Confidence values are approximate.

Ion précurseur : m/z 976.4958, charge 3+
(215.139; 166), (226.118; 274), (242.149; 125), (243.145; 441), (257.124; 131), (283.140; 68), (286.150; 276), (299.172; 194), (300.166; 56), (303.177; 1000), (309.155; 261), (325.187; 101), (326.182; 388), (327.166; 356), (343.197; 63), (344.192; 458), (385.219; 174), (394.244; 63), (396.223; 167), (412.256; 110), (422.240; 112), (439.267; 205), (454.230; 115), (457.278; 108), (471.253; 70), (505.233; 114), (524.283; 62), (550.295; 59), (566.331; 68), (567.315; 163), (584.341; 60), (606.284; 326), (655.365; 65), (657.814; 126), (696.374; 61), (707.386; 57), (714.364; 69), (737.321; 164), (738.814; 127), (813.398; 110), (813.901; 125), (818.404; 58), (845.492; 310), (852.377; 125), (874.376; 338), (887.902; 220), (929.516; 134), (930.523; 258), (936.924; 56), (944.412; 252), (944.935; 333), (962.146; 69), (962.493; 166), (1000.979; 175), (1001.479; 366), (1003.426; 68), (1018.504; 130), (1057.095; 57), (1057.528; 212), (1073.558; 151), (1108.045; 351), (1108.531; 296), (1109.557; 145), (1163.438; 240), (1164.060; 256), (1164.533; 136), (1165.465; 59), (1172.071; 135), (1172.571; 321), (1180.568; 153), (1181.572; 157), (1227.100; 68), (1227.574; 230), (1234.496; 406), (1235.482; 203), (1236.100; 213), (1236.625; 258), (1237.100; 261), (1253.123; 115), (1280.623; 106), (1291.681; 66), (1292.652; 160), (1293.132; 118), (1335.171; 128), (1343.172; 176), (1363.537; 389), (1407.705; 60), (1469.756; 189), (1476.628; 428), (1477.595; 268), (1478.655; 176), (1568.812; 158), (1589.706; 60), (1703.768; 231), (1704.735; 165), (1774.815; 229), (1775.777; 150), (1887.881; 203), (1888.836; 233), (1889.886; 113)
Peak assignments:
- 215.139: internal TI
- 226.118: b2-NH3
- 242.149: internal IQ
- 243.145: b2
- 257.124: internal QQ
- 286.150: y2-NH3
- 299.172: internal LAN
- 303.177: y2
- 325.187: internal TIQ-H2O
- 326.182: b3-H2O
- 327.166: b3-NH3
- 343.197: internal TIQ
- 344.192: b3
- 412.256: internal ILAN
- 439.267: b4-H2O
- 457.278: b4
- 471.253: internal TIQQ
- 505.233: y4
- 606.284: y5
- 696.374: b6-NH3
- 737.321: y6
- 738.814: y12^2+
- 852.377: y14^2+
- 874.376: y7
- 887.902: y15^2+
- 1000.979: y17^2+
- 1001.479: y17^2+ iso1
- 1003.426: y8
- 1057.528: y18^2+
- 1108.045: y19^2+
- 1172.071: y20^2+
- 1172.571: y20^2+ iso1
- 1227.100: y21-H2O^2+
- 1234.496: y10
- 1236.100: y21^2+
- 1292.652: y22^2+
- 1343.172: y23^2+
- 1363.537: y11
- 1476.628: y12
- 1589.706: y13
- 1703.768: y14
- 1887.881: y16
Likeliest peptide: (+43.01)-AKTIQQTLILANILEAC(+57.02)EHMTSDQR
Probability correct: 0.95
Other possibilities: none close
PTMs: carbamylation on the N-terminus and carbamidomethylation on C17 | Molecular formula: C122H207N37O42S2 | Calculated mass: 2926.4641 Da | Precursor error: +0.5 ppm | Source protein: Exosome complex component RRP40 (EXOSC3, Q9NQT5) | Position in protein: 241-265 | Observed mass: 2926.466 Da | Residues whose order the peaks leave open: A1-K2, A16-C17, S22-D23, Q24-R25

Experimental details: The sample was prepared from Homo sapiens. Conditions of this sample: strain: LoVo. Proteins were digested with trypsin. The spectra were recorded with HCD fragmentation.